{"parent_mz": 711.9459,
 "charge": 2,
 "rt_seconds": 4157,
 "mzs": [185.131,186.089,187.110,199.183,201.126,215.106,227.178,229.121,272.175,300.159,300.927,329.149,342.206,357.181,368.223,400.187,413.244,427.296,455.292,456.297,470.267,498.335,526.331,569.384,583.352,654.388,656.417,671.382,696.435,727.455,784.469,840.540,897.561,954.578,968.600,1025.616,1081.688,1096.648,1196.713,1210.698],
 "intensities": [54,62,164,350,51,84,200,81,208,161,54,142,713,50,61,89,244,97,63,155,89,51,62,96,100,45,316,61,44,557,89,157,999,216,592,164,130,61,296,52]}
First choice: LLDLAGLASILAPR
Estimated confidence: 99%
Close rivals: -
Chemical formula: C65H115N17O18
Calculated monoisotopic mass: 1421.8606 Da
Intensity explained: 80%
Bonds covered: 10 of 13
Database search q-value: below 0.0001
Order not shown by the fragments: L11-A12, P13-R14
Peak annotations:
| m/z | ion |
|---|---|
| 185.131 | LA internal |
| 199.183 | a(2)+ |
| 201.126 | SI internal |
| 227.178 | b(2)+ |
| 229.121 | LD internal |
| 272.175 | y(2)+ |
| 300.159 | DLA internal |
| 342.206 | b(3)+ |
| 357.181 | DLAG internal |
| 413.244 | LDLA internal |
| 427.296 | a(4)+ |
| 455.292 | b(4)+ |
| 456.297 | y(4)+ |
| 498.335 | a(5)+ |
| 526.331 | b(5)+ |
| 569.384 | y(5)+ |
| 583.352 | b(6)+ |
| 656.417 | y(6)+ |
| 696.435 | b(7)+ |
| 727.455 | y(7)+ |
| 840.540 | y(8)+ |
| 897.561 | y(9)+ |
| 968.600 | y(10)+ |
| 1081.688 | y(11)+ |
| 1196.713 | y(12)+ |
Probable second peptide in the scan: DVNAAGILTYLFK [z=2] - b(2)+ 215.106, b(3)+ 329.149, b(4)+ 400.187, y(5)+ 671.382, y(6)+ 784.469, y(8)+ 954.578, y(9)+ 1025.616, y(10)+ 1096.648, y(11)+ 1210.698

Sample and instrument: Sample details: material: bacterial cells; medium: meat simulation medium; time: exponential growth phase. The proteins were cleaved with trypsin. MS/MS on Q Exactive HF-X, fragmentation by HCD.